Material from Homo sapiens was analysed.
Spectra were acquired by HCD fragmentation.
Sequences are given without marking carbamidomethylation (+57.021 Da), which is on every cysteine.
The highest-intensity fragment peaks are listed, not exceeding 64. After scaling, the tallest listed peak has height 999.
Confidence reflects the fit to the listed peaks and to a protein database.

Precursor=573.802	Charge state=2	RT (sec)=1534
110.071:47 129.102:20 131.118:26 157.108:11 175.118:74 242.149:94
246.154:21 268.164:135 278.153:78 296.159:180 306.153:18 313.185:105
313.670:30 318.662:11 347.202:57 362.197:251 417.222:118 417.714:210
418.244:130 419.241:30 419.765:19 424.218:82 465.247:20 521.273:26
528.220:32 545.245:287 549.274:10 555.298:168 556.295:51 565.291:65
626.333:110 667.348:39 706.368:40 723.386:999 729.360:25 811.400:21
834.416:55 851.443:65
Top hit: [Gln->pyro-Glu]-QAIQPAHATAR (prob. 99%)
Molecular formula: C49H79N17O15 | Calculated monoisotopic mass: 1145.5942 Da | Bond coverage: 8 of 10 | Protein match: Acetyl-coenzyme A thioesterase (ACOT12, Q8WYK0) | Position in protein: 13-23 | Organism: Homo sapiens | Precursor neutral mass: 1145.589 Da | Residues whose order the peaks leave open: Q1-I3
Peak annotations:
723.386  y7
362.197  y7^2+
417.714  y8-17^2+
296.159  b3
555.298  y5
268.164  a3
417.222  y8-18^2+
626.333  y6
313.185  internal-AIQ
242.149  internal-IQ
424.218  b4
278.153  y5^2+
175.118  y1
565.291  precursor-17^2+
851.443  y8
347.202  y3
834.416  y8-17
110.071  imm. H
313.670  y6^2+
521.273  b5
729.360  b7
246.154  y2
306.153  internal-PAH
157.108  y1-18
549.274  internal-PAHATA